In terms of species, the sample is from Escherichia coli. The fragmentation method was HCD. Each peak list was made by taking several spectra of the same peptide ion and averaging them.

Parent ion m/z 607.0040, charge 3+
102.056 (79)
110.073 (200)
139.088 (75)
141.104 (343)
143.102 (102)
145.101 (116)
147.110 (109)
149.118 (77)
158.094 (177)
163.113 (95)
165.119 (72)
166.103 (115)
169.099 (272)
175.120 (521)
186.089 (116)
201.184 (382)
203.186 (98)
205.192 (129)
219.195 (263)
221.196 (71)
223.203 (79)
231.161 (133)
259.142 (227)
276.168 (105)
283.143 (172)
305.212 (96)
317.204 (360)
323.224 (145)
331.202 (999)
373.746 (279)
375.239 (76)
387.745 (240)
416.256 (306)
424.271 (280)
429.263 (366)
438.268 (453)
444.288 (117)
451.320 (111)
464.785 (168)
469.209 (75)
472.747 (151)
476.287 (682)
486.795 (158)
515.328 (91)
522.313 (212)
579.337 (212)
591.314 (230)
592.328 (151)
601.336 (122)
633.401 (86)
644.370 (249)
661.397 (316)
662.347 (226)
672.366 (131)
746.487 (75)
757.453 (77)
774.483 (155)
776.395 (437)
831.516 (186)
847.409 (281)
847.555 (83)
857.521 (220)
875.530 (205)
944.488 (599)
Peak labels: 175.120: y1 +R, 276.168: y2 +T, 375.239: y3 +V, 476.287: y4 +T, 591.314: y5 +D, 662.347: y6 +A, 776.395: y7 +N, 944.488: y9 +PA, 472.747: y9^2, 231.161: b1^2 +(itraq8)-R, 661.397: b3 +AE, 331.202: b3^2, 774.483: b4 +I, 387.745: b4^2, 875.530: b5 +T, 438.268: b5^2, 486.795: b6^2 +P, 522.313: b7^2 +A, 579.337: b8^2 +N, 672.366: b10^2 +AD, 158.094: y1-NH3, 259.142: y2-NH3, 515.328: b2-NH3, 644.370: b3-NH3, 757.453: b4-NH3, 857.521: b5-H2O, 429.263: b5-H2O^2, 633.401: a3, 746.487: a4, 601.336: p-NH3^3, 141.104: int PA-CO, 169.099: int PA, 186.089: int AN, 283.143: int PAN, 469.209: int PANAD, 102.056: imm E, 305.212: tag ion, 592.328: y5 iso1
Peptide matches:
  (itraq8)-RAEITPANADTVTR	0.99
Mods: an iTRAQ 8-plex tag on the N-terminus
Chemical formula: C69[13C]7H131N24[15N]O26
Theoretical neutral mass: 1817.9902 Da
Backbone bonds with an ion: 12 of 13
Order not fixed by the main ion series: A2-E3